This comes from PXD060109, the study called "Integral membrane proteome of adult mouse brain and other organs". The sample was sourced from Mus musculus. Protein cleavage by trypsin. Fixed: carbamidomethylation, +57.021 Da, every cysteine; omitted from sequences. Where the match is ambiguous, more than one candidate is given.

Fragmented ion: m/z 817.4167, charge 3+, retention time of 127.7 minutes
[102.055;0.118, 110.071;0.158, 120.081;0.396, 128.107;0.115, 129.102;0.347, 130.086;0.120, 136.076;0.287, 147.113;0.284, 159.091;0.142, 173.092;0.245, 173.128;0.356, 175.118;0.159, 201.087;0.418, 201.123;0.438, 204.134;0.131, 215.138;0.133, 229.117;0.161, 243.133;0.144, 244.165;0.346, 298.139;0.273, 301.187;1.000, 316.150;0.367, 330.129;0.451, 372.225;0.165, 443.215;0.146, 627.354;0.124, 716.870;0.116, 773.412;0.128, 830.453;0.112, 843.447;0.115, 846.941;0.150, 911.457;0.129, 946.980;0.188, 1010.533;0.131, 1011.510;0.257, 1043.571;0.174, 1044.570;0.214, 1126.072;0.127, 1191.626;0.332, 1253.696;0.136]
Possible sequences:
* VTDLEAEFIGDHIHLTWTAPGK	confident, 99%
Theoretical neutral mass: 2449.2278 Da; Precursor mass error: +0.2 ppm; Matched intensity: 76%; Bonds covered: 13 of 21; Protein match: Chloride channel accessory 3B (Clca3b, E9PUL3)
Peak assignments: 102.055 is imm E, 110.071 is imm H, 120.081 is imm F, 129.102 is y1-H2O, 130.086 is y1-NH3, 147.113 is y1, 159.091 is imm W, 173.092 is int TA, 173.128 is a2, 201.087 is int EA, 201.123 is b2, 204.134 is y2, 215.138 is int LT, 229.117 is int DL, 243.133 is int LE, 298.139 is b3-H2O, 301.187 is y3, 316.150 is b3, 330.129 is int EAE, 372.225 is y4, 443.215 is int LEAE, 716.870 is y13^2+, 773.412 is y14^2+, 846.941 is y15^2+, 911.457 is y16^2+, 946.980 is y17^2+, 1010.533 is y9, 1011.510 is y18^2+